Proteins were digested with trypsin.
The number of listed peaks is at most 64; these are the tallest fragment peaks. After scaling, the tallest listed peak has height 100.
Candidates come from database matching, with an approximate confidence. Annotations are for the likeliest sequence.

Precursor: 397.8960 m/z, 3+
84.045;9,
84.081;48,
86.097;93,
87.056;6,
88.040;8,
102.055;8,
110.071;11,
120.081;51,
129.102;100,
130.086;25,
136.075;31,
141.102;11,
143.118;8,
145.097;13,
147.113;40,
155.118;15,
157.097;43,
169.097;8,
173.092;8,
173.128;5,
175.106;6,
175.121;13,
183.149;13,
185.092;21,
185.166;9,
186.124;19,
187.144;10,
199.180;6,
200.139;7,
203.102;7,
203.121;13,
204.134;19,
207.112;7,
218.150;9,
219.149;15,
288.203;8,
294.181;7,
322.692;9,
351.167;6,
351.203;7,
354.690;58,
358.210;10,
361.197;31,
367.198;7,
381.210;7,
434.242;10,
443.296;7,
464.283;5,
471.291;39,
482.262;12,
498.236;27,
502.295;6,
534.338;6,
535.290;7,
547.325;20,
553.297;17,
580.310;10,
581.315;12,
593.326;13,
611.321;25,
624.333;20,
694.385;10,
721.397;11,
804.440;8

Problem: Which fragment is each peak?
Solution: {"y1 +K": 147.113, "y2 +F": 294.181, "y3 +S": 381.210, "y4 +T": 482.262, "y5 +A": 553.297, "y6 +A": 624.333, "y7++ +P": 361.197, "b2 +KA": 200.139, "b4 +TG": 358.210, "b5 +L": 471.291, "y1-H2O": 129.102, "y1-NH3": 130.086, "y5-H2O": 535.290, "a5": 443.296, "imm K-NH3": 84.081, "imm L/I": 86.097, "imm F": 120.081}

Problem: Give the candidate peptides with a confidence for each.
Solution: KATGLPAATSFK
Conf.: high

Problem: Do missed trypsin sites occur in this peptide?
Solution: Number missed: 1, directly after K1.

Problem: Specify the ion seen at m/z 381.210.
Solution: The peak at m/z 381.210 is assigned to y3, which represents the last 3 residues (SFK), charge 1+.

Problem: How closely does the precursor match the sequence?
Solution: Taking 397.8959 as the calculated m/z, the error equals +0.2 ppm.